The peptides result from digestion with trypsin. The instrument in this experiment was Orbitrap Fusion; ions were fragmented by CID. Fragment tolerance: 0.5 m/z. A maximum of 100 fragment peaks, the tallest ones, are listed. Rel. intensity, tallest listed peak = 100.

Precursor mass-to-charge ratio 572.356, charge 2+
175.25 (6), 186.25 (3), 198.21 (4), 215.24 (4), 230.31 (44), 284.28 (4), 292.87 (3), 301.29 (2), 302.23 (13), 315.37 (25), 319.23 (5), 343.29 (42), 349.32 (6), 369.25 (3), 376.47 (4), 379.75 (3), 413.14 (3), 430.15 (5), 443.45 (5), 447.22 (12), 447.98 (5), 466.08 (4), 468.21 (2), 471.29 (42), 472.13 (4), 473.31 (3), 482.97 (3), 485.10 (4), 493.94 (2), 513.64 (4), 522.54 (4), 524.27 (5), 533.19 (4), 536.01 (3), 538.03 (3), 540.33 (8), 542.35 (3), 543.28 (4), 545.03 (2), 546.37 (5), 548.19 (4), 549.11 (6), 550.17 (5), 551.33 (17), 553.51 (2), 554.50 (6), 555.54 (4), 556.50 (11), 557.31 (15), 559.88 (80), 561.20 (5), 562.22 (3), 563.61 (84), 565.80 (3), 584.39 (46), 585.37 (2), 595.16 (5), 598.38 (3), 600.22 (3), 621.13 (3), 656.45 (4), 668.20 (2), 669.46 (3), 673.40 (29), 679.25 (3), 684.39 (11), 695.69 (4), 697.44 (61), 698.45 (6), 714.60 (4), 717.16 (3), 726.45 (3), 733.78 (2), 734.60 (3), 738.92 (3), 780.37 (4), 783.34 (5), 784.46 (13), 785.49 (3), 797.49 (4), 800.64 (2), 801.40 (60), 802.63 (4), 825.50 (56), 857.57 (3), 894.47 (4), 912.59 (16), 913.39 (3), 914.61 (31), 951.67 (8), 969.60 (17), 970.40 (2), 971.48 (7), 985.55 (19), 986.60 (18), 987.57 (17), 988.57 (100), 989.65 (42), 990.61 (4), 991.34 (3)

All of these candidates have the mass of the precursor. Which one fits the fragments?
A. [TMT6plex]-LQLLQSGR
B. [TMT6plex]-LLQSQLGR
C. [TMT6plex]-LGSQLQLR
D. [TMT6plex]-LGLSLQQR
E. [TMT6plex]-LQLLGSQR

A: [TMT6plex]-LQLLQSGR.

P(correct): 99%
Marked peaks: 175.25 y1, 302.23 y3-NH3, 315.37 a1, 319.23 y3, 343.29 b1, 430.15 y4-NH3, 447.22 y4, 471.29 b2, 472.13 b2 isotope, 542.35 y5-H2O, 543.28 y5-NH3, 556.50 a3, 563.61 precursor-H2O++, 584.39 b3, 585.37 b3 isotope, 673.40 y6, 697.44 b4, 698.45 b4 isotope, 784.46 y7-NH3, 785.49 y7-NH3 isotope, 801.40 y7, 825.50 b5, 912.59 b6, 913.39 b6 isotope, 951.67 b7-H2O, 969.60 b7